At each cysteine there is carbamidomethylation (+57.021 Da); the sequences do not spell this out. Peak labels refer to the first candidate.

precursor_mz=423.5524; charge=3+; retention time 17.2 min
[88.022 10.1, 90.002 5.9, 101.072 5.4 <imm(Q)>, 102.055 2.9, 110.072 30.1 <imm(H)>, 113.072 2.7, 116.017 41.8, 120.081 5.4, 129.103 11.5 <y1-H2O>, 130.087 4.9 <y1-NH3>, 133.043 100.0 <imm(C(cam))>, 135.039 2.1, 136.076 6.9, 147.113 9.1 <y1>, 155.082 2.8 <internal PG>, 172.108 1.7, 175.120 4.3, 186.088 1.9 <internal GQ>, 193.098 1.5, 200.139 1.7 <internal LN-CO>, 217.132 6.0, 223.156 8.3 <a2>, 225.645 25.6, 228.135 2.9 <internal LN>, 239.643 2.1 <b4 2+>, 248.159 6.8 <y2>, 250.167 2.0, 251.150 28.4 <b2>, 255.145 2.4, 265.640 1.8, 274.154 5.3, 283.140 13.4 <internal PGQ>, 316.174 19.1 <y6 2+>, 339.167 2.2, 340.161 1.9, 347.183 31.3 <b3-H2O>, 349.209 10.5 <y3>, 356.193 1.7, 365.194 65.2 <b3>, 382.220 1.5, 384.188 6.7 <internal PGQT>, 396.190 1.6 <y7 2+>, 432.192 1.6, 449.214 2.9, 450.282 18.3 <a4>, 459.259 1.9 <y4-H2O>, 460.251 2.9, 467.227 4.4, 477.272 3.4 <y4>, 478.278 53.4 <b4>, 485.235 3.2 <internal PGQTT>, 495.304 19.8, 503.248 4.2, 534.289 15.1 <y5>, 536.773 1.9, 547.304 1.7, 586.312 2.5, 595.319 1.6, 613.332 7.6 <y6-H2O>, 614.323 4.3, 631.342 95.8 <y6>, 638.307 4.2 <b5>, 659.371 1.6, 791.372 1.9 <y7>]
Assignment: HLNICPGQTTK
Probability correct: 0.99
Theoretical neutral mass: 1267.6343 Da
Error: +0.8 ppm
Bond coverage: 9 of 10
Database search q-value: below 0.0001
From protein: NADH-quinone oxidoreductase subunit E (nuoE, A0A6L9JSB1)
Position in protein: 128-138
Protein's organism: Photorhabdus laumondii
Neutral mass: 1267.635 Da
Residues whose order the peaks leave open: H1-L2

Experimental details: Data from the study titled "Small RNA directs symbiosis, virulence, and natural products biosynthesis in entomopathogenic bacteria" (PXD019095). Sample: Photorhabdus laumondii. Protein digestion was performed with trypsin. MS used: Q Exactive.